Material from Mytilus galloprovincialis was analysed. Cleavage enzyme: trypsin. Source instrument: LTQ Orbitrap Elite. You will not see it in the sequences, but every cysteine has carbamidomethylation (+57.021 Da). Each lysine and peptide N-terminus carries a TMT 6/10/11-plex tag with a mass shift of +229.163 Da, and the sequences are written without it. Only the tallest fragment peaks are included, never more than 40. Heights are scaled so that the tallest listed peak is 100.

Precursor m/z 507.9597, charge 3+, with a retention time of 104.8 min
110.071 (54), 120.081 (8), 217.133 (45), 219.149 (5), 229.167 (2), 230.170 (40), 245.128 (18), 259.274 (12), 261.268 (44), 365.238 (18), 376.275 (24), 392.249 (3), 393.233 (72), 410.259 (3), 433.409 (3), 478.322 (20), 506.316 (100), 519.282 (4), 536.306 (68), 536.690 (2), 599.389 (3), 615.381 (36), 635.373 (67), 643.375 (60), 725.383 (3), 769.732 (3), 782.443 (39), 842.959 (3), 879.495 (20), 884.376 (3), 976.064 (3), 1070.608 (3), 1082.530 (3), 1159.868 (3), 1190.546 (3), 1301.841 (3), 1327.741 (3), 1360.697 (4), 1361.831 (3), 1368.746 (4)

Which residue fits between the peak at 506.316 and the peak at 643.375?
The gap is 137.059, which matches histidine (H), residue mass 137.059.

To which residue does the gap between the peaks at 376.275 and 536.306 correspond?
Gap of 160.031 observed, consistent with residue mass 160.031 for cysteine (C) with carbamidomethylation.

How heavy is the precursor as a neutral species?
Evaluating 3 × (m/z − 1.00728) gives 1520.857 Da.

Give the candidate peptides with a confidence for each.
1. YLHPFVCK, confident

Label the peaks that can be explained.
y1 = 376.275 | y2 = 536.306 | y3 = 635.373 | y4 = 782.443 | y5 = 879.495 | b1 = 393.233 | b2 = 506.316 | b3 = 643.375 | y2-NH3 = 519.282 | a1 = 365.238 | a2 = 478.322 | a3 = 615.381 | int(PF-CO) = 217.133 | int(PF) = 245.128 | Imm-H = 110.071 | Imm-F = 120.081 | whole tag = 230.170